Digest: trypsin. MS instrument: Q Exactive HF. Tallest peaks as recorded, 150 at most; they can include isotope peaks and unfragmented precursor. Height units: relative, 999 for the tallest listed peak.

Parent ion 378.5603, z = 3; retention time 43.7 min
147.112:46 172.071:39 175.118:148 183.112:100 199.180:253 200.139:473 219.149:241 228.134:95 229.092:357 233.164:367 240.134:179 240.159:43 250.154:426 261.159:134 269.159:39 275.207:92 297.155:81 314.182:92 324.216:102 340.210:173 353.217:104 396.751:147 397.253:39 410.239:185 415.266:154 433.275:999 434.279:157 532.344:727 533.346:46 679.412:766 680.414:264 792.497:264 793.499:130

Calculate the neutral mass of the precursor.
1132.659 Da, calculated as (m/z − 1.00728) × 3.

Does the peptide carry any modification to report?
Modifications to report: none.

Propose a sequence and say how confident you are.
GGNILFVGTKK
Confidence in the match: near certain, 99%
Other candidates: none close

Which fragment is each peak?
ion	m/z
y1 +K	147.112
y2 +K	275.207
y4 +GT	433.275
y5 +V	532.344
y6 +F	679.412
y6^2	340.210
y7 +L	792.497
y7^2	396.751
b3 +GGN	229.092
y4-H2O	415.266
internal GN	172.071
internal NI-CO	200.139
internal NI	228.134
internal LF-CO	233.164
internal LF	261.159
y7^2 13C	397.253
y4 13C	434.279
y5 13C	533.346
y6 13C	680.414
y7 13C	793.499

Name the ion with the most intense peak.
What appears at m/z 433.275 is y4, namely the last 4 residues (GTKK), charge 1+.

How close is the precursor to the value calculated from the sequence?
Calc. m/z 378.5608, error -1.2 ppm.

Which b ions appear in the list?
b3.